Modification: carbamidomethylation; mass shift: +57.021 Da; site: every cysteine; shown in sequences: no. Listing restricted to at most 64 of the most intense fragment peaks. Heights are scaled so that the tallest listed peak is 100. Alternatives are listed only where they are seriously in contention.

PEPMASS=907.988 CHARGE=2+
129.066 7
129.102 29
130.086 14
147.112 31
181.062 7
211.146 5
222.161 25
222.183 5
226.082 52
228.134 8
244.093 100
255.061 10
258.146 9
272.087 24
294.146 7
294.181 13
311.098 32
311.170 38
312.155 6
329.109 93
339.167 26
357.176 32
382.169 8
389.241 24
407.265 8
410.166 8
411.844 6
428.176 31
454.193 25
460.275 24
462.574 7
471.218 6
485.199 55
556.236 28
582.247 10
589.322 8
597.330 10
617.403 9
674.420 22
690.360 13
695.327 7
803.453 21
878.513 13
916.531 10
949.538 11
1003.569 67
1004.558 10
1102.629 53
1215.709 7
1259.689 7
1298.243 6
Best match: ENIDQLVSILTEALEK
Estimated probability: 99%
Modifications: none
Chemical formula: C79H135N19O29
Calculated mass: 1813.9673 Da
Explained intensity: 53%
Observed mass: 1813.961 Da
Peptide ends: one end was not made by the enzyme
Peak labels: b(2) at 244.093, y(9) at 1003.569, y(10) at 1102.629, b(2)-H2O at 226.082, b(3) at 357.176, y(1) at 147.112, y(1)-H2O at 129.102, b(3)-H2O at 339.167, b(4)-H2O at 454.193, y(3) at 389.241, y(4) at 460.275, y(7) at 803.453, y(1)-NH3 at 130.086, y(6) at 690.360, b(5)-H2O at 582.247, y(8) at 916.531, y(2)-H2O at 258.146, y(5) at 589.322, NI internal at 228.134, b(6)-H2O at 695.327, y(11) at 1215.709, NIDQ internal at 471.218

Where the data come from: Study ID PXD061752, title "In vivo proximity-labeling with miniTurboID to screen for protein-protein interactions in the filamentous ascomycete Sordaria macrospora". Organism: Sordaria macrospora. Mycelium grown 3 days in BMM, biotin pulse; lysis, Strep-Tactin affinity capture of biotinylated proteins, SDS-PAGE, in-gel trypsin digestion, C18 StageTips; nanoLC C18 on Q Exactive HF, data-dependent top10 HCD; MaxQuant LFQ. Sample conditions: material: mycelium, biotin affinity-enriched proteins; medium: Biomalt maize medium. For digestion, trypsin was used. For these measurements the instrument was Q Exactive HF. Note that fragments of known charge are reported as if singly charged.